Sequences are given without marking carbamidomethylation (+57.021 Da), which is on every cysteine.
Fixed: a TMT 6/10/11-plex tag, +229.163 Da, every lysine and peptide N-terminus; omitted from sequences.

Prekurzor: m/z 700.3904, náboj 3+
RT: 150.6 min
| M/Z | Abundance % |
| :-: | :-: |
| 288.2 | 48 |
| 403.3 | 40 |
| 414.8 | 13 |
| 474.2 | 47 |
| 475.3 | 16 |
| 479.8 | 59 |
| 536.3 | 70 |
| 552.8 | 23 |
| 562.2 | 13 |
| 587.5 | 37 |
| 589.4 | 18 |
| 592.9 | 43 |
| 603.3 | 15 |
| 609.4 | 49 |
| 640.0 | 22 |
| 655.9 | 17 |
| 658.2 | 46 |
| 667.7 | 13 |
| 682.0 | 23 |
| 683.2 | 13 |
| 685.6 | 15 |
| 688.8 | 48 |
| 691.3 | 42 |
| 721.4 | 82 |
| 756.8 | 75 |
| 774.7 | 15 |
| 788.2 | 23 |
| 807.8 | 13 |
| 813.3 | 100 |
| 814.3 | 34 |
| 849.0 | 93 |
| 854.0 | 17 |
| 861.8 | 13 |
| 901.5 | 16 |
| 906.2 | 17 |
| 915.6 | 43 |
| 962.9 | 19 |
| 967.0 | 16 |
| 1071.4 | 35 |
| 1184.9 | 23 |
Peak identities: {"y(2)": 288.2, "y(3)": 403.3, "y(4)": 474.2, "y(4) iso1": 475.3, "b(8)²⁺": 536.3, "y(5)": 587.5, "b(9)²⁺": 592.9, "y(6)": 658.2, "b(11)²⁺": 721.4, "b(12)²⁺": 756.8, "b(5)": 788.2, "b(13)²⁺": 813.3, "b(14)²⁺": 849.0, "b(6)": 901.5, "y(8)": 915.6, "b(16)²⁺": 962.9, "b(8)": 1071.4, "b(9)": 1184.9}
Possible peptides: {"ATEEQLGLLQEAIADIR": "firm, 99%"}
Modified residues: only the fixed ones
Molecular formula: C88[13C]4H156N23[15N]O31
Intensity explained: 63%
Bond coverage: 10 of 16
Protein match: Uncharacterized protein (PAPYR_3097, A0ABQ8UMT2)
Residues: 323-339
Species: Paratrimastix pyriformis

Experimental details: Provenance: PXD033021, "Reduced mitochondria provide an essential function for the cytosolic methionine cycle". Sample species: Paratrimastix pyriformis. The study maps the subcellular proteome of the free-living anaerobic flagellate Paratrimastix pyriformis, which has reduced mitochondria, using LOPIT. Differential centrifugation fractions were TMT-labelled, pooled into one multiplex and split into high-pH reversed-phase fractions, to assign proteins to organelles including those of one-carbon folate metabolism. Digestion: trypsin. Acquired on Orbitrap Fusion with CID. Expect fragment mass errors of up to 0.5 m/z.